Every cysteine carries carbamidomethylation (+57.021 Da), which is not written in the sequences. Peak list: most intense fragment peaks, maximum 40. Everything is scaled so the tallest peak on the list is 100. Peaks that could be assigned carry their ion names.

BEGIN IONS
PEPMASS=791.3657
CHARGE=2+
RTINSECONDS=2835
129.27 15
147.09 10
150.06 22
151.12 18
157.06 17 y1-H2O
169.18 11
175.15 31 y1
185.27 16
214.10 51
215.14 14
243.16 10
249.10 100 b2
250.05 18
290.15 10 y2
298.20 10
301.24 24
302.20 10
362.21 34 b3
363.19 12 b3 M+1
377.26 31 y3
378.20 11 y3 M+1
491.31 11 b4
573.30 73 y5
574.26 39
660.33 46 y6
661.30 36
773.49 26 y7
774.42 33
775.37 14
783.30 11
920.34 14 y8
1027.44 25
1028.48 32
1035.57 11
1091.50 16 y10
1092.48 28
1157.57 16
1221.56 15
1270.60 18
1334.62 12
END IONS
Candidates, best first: {"TM(ox)LEGNM(ox)LSPVSDR": "99%"}
Modified residues: oxidation on M2 and oxidation on M7
Calculated mass: 1580.7174 Da
Precursor mass error: -0.4 ppm
Bonds covered: 10 of 13
Source protein: Uncharacterized protein (SPN3US_0243, G5DEY6)
Residues: 216-229
Taxon: Salmonella phage
Observed mass: 1580.717 Da
Stretches of unproven order: T1-M2, G5-N6, P10-V11

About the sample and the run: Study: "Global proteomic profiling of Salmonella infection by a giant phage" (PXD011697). The specimen is from Salmonella phage SPN3US. Sample details: material: cells; medium: M9CA medium with glucose. Proteins were subjected to digestion with trypsin. Data acquired on Orbitrap Fusion Lumos. Fragments were measured at unit resolution, so match them within 0.5 m/z.